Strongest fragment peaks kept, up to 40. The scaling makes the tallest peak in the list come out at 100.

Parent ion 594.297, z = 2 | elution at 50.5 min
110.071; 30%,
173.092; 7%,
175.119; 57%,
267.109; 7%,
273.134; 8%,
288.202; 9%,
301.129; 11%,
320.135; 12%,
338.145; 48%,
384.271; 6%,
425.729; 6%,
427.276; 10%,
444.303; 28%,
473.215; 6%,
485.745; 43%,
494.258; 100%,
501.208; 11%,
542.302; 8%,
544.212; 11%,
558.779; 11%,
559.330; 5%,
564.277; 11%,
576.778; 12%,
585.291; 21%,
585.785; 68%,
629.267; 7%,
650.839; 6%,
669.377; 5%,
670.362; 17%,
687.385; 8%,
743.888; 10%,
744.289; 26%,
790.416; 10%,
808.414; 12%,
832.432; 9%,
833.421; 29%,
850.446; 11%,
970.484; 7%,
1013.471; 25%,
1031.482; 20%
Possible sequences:
1) AEHYQDLRR | 99%
Mods: none
Chemical formula: C50H78N18O16
Theoretical neutral mass: 1186.5843 Da
Share of listed intensity explained: 87%
Cleavages seen: 7 of 8
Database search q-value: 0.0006
Species: Homo sapiens
Precursor neutral mass: 1186.579 Da
Marked peaks:
110.071: immonium H
173.092: a2
175.119: y1
267.109: int(EH)
273.134: int(HY-CO)
301.129: int(HY)
320.135: b3-H2O
338.145: b3
425.729: y6(2+)
427.276: y3-NH3
444.303: y3
473.215: a4
485.745: y7-NH3(2+)
494.258: y7(2+)
501.208: b4
542.302: y4-NH3
544.212: int(HYQD)
558.779: y8(2+)
559.330: y4
585.291: precursor-H2O(2+)
585.785: precursor-NH3(2+)
629.267: b5
669.377: y5-H2O
670.362: y5-NH3
687.385: y5
744.289: b6
832.432: y6-H2O
833.421: y6-NH3
850.446: y6
970.484: y7-NH3
1013.471: b8

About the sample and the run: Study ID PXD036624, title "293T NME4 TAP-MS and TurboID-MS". Organism: Homo sapiens. Stable HEK293T cells expressing SFB-tagged or TurboID-fused NME4; membrane and soluble fractions pooled; affinity purification (TAP or streptavidin); SDS-PAGE gel bands in-gel trypsin digested; nano reverse-phase C18 LC-MS/MS on an Orbitrap. The digest was prepared with trypsin. Instrument = Q Exactive HF; fragmentation = HCD.